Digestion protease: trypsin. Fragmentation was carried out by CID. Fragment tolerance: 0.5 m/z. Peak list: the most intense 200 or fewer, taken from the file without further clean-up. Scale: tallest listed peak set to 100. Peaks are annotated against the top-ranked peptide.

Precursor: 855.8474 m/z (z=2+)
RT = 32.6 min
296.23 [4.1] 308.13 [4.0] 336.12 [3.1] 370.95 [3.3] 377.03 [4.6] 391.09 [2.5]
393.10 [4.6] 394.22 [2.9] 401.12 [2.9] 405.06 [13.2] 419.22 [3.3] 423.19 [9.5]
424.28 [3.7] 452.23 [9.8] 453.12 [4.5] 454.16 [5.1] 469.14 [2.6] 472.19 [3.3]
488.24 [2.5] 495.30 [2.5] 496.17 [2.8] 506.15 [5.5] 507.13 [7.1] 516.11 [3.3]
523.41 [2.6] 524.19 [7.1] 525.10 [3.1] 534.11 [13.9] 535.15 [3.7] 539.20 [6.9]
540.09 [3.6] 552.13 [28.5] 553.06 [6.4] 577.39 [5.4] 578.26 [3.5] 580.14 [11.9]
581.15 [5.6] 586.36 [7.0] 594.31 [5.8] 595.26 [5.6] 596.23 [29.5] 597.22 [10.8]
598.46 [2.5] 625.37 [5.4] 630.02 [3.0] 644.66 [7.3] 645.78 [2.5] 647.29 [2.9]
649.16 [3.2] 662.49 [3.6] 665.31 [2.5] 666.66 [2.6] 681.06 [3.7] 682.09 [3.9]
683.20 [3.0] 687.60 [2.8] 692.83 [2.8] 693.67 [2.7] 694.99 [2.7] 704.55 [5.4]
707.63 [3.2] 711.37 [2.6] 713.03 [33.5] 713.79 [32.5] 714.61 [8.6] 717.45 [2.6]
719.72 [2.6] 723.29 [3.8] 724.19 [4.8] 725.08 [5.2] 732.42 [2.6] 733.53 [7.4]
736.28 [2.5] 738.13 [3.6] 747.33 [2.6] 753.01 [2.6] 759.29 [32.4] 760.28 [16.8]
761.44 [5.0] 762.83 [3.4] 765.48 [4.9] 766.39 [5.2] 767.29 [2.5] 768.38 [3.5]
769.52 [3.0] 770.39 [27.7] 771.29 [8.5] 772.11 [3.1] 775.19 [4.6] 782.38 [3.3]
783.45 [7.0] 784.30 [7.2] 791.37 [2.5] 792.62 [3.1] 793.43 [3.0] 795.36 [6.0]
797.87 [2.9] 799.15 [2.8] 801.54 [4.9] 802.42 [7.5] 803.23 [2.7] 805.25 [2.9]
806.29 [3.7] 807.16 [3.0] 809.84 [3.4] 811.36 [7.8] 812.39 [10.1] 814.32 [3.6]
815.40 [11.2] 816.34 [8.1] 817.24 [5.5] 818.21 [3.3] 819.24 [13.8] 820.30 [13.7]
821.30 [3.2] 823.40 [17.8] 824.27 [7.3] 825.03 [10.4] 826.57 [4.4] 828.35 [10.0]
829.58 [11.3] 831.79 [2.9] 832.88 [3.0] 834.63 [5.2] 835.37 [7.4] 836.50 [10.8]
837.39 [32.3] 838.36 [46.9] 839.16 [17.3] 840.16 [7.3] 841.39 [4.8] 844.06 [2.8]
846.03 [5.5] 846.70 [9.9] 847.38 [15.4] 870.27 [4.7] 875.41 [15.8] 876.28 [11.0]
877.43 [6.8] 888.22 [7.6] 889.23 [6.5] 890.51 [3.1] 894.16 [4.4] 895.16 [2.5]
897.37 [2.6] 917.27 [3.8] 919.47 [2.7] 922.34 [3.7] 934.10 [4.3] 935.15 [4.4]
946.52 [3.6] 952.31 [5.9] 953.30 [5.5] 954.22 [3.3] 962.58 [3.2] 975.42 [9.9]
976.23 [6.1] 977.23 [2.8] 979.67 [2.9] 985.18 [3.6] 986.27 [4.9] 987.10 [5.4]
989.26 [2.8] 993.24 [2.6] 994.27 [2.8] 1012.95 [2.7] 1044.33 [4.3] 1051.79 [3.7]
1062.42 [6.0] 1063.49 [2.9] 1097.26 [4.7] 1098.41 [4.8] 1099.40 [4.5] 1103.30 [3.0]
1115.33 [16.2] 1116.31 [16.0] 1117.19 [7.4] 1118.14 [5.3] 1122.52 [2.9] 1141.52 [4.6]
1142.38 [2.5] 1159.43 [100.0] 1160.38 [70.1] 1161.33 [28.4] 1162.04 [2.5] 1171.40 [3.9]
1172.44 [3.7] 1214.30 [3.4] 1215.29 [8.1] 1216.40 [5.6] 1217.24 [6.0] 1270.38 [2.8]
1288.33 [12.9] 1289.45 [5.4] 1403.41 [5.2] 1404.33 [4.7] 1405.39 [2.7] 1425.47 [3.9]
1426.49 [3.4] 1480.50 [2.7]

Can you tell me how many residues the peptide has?
Residues: 16.

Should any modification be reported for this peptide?
Nope.

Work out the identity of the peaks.
1159.43 y11, 1160.38 y11 13C, 759.29 y7, 596.23 y6, 552.13 b5, 823.40 b8, 760.28 y7 13C, 1115.33 b10, 534.11 b5-H2O, 405.06 b4-H2O, 580.14 y11++, 597.22 y6 13C, 812.39 y15++, 975.42 y9, 846.70 precursor-H2O++, 452.23 y4, 423.19 b4, 824.27 b8 13C, 524.19 a5, 539.20 y5, 553.06 b5 13C, 976.23 y9 13C, 1062.42 y10, 952.31 b9, 870.27 y8-H2O, 308.13 b3, 424.28 b4 13C, 535.15 b5-H2O 13C, 649.16 b6, 1063.49 y10 13C, 805.25 b8-H2O, 736.28 b7

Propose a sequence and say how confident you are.
- SGYDEPSSEYGSGYGR | 99%

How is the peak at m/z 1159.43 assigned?
The annotation at m/z 1159.43 is y11, which stands for the last 11 residues (PSSEYGSGYGR), charge 1+.